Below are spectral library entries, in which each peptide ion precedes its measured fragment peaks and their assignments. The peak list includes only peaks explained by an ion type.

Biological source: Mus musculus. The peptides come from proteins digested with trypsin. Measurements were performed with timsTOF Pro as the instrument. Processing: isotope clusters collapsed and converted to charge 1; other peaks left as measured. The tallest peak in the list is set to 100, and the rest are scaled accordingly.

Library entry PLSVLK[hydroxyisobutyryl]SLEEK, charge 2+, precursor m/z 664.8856
```
397.2429 = 1 = b_4
405.1932 = 1 = y_3
510.3278 = 3 = b_5
605.3126 = 3 = y_5
724.4616 = 2 = b_6
819.4435 = 4 = y_6
932.5289 = 6 = y_7
1031.5992 = 2 = y_8
1118.6309 = 13 = y_9
1231.7159 = 2 = y_10
1328.7642 = 100 = prec
```
Reliability: strong, 90%

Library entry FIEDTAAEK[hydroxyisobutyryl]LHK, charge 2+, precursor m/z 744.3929
```
233.1655 = 2 = a_2
390.2038 = 2 = b_3
397.2554 = 1 = y_3
505.2299 = 2 = b_4
606.2772 = 1 = b_5
611.3857 = 2 = y_4
677.3140 = 2 = b_6
740.4299 = 4 = y_5
811.4676 = 8 = y_6
882.5045 = 6 = y_7
983.5522 = 5 = y_8
1098.5797 = 7 = y_9
1209.6097 = 2 = y_10-H2O
1227.6251 = 20 = y_10
1340.7094 = 3 = y_11
1487.7762 = 100 = prec
```
Reliability: strong, 90%